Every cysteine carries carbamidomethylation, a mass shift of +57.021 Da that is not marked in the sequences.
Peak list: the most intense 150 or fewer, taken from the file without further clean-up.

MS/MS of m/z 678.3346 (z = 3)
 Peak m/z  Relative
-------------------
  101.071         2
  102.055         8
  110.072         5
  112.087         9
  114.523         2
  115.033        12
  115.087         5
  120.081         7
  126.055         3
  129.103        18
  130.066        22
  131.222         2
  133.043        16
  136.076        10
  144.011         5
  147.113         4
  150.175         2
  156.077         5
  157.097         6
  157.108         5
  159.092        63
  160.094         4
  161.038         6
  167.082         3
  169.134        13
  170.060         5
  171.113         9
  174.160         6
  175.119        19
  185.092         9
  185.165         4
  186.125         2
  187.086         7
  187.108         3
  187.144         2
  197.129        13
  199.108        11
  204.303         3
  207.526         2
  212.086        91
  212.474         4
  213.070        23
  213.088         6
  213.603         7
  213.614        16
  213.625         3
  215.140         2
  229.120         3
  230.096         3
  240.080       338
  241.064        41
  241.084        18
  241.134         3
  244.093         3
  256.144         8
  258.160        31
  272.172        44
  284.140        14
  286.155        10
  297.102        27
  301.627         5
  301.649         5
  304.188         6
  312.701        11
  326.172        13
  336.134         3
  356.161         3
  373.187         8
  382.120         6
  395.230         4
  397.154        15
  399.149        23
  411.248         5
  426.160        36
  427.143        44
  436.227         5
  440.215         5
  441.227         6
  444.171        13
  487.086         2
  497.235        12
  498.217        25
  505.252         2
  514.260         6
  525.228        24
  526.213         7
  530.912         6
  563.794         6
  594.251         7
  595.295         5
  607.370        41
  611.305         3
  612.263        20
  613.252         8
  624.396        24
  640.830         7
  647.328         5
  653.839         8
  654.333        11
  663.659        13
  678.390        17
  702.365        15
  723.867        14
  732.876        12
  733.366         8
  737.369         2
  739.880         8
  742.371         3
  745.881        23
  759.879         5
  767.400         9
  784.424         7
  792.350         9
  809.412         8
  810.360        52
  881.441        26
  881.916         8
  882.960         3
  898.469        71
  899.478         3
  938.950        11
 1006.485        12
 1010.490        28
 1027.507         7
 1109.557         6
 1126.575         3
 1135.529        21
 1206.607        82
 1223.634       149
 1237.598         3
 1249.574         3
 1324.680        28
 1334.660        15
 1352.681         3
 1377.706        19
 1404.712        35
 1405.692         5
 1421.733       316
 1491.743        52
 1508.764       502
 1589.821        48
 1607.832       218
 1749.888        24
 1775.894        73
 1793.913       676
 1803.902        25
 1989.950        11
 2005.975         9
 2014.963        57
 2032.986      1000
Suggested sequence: unidentified
Observed mass: 2031.982 Da

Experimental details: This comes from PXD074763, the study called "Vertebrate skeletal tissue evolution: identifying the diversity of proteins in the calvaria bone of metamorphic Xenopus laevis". This sample is of Xenopus laevis origin. Sample conditions: material: calvaria bone (frontoparietal); time: stage NF60 (metamorphic tadpole). Proteins were subjected to digestion with trypsin. The peptides were measured on Q Exactive HF-X. Processing: isotope clusters collapsed and converted to charge 1; other peaks left as measured.